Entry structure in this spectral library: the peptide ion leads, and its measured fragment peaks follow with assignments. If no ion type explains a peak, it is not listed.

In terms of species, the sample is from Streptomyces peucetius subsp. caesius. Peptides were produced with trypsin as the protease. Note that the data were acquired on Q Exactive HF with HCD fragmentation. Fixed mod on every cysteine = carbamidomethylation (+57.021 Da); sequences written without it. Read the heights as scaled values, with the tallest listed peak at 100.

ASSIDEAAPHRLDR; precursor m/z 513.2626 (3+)
110.072/18 imm. H
112.087/7 imm. R-NH3
131.082/26 a2
141.066/7 b2-H2O
143.081/11 internal AA
158.092/7 y1-NH3
159.077/22 b2
173.129/49 internal SI-CO
175.119/100 y1
183.077/11 internal EA-H2O
201.087/8 internal EA
201.124/11 internal SI
228.098/24 b3-H2O
235.119/11 internal PH
240.134/10 internal AAP
245.077/14 internal DE
316.114/14 internal DEA
388.712/10 y6-NH3^2
397.225/20 y6^2
403.230/7 y3
432.745/14 y7^2
468.263/41 y8^2
523.779/15 y9-H2O^2
524.274/8 y9-NH3^2
532.784/64 y9^2
581.788/11 y10-NH3^2
590.297/94 y10^2
646.837/26 y11^2
681.349/8 y12-H2O^2
690.357/66 y12^2
733.875/16 y13^2
776.419/16 y6-NH3
Conf.: 99%

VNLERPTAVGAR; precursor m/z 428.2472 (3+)
102.055/11 imm. E
112.087/16 imm. R-NH3
143.118/47 internal AV-CO
158.093/20 y1-NH3
171.112/8 internal AV
175.119/75 y1
186.124/19 a2
197.093/12 b2-NH3
214.119/27 b2
286.150/12 y3-NH3
303.179/24 y3
402.245/14 y4
414.249/27 y8^2
473.284/20 y5
478.770/25 y9^2
535.309/81 y10^2
574.330/9 y6
583.819/61 y11-NH3^2
592.331/100 y11^2
671.383/51 y7
810.456/9 b7
939.494/8 y9-NH3
Conf.: 99%

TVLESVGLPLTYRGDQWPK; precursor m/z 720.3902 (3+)
159.091/10 imm. W
173.129/100 a2
183.150/7 internal LP-CO
201.124/47 b2
211.144/8 internal LP
215.139/16 internal LT
226.156/11 y2-H2O
243.134/19 internal LE
244.131/17 internal SVG
244.166/57 y2
270.183/6 internal VGL
271.140/20 y4-NH3^2
312.157/11 internal LES-H2O
314.207/7 b3
330.167/8 internal LES
430.246/5 y3
558.303/8 y4
680.855/21 y11^2
765.910/19 y13^2
781.434/6 b8-H2O
815.439/6 y14^2
858.961/12 y15^2
923.483/9 y16^2
980.018/8 y17^2
1150.561/6 y9
1360.706/43 y11
1530.796/8 y13
Conf.: 99%